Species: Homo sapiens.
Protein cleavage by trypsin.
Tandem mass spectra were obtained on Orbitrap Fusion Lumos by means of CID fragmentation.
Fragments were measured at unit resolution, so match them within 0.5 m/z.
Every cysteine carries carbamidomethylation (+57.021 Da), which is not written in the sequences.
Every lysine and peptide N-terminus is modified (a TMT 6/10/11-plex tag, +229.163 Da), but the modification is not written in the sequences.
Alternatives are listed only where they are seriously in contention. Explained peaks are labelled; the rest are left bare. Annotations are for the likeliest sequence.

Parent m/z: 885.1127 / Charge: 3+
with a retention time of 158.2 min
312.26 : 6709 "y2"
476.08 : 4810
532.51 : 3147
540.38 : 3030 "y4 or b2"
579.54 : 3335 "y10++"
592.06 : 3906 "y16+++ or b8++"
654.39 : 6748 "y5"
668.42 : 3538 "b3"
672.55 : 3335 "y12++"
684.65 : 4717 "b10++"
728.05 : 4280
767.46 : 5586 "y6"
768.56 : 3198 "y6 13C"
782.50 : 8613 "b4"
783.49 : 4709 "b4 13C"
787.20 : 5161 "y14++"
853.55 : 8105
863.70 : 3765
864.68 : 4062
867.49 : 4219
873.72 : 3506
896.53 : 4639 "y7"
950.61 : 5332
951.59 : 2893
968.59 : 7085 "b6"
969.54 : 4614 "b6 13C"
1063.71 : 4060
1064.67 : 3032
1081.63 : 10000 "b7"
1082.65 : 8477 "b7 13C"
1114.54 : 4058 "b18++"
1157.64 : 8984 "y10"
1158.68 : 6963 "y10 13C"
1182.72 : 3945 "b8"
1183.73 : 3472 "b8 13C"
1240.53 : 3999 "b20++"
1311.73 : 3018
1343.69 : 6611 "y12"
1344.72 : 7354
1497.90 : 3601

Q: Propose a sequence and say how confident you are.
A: FYQNVSITQGEGGFEINLDHR
Certainty: 0.99

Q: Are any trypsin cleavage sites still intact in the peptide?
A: Missed sites: 0.

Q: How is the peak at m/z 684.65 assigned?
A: m/z 684.65 is due to b10++, that is, the first 10 residues (FYQNVSITQG), charge 2+.

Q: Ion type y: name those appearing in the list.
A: y2, y5, y6, y7, y10, y12 and y14.